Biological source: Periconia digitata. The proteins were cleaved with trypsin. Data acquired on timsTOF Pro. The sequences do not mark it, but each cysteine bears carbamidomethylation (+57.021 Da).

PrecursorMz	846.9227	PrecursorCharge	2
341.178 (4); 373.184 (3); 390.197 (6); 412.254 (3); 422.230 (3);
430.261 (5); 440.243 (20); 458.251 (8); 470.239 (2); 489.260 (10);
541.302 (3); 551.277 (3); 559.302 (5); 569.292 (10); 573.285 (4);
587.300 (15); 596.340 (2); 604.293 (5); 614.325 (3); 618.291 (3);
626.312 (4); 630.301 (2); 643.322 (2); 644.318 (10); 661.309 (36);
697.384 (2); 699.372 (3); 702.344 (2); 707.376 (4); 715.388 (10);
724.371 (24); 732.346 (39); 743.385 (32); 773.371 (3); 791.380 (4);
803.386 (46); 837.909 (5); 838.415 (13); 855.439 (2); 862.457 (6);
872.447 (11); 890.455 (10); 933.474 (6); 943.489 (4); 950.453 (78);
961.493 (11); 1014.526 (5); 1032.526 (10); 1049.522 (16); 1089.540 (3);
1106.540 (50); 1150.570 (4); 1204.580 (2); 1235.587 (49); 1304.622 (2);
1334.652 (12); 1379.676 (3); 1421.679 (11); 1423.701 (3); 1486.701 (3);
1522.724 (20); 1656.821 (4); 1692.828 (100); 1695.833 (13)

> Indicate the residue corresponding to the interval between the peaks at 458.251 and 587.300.
The gap equals 129.049 and corresponds to glutamate (E), which has a residue mass of 129.043.

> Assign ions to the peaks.
341.18 is b4-H2O, 390.20 is y3, 430.26 is a5, 440.24 is b5-H2O, 458.25 is b5, 489.26 is y4, 559.30 is a6, 569.29 is b6-H2O, 587.30 is b6, 604.29 is y5, 618.29 is y12 2+, 626.31 is b7-H2O, 644.32 is b7, 661.31 is y6, 702.34 is y14-H2O 2+, 715.39 is a8, 732.35 is y7, 743.39 is b8, 803.39 is y8, 837.91 is precursor-H2O 2+, 838.42 is precursor-NH3 2+, 862.46 is a9, 872.45 is b9-H2O, 890.46 is b9, 943.49 is b10-H2O, 950.45 is y9, 961.49 is b10, 1014.53 is b11-H2O, 1032.53 is b11, 1049.52 is y10, 1089.54 is b12, 1106.54 is y11, 1204.58 is b13, 1235.59 is y12, 1334.65 is y13, 1421.68 is y14, 1522.72 is y15, 1692.83 is precursor

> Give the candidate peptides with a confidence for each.
GLTSVEGVFAAGDVQDK [very strong, 99%]

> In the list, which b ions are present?
b5, b6, b7, b8, b9, b10, b11, b12 and b13.

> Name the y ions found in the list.
y3, y4, y5, y6, y7, y8, y9, y10, y11, y12, y13, y14 and y15.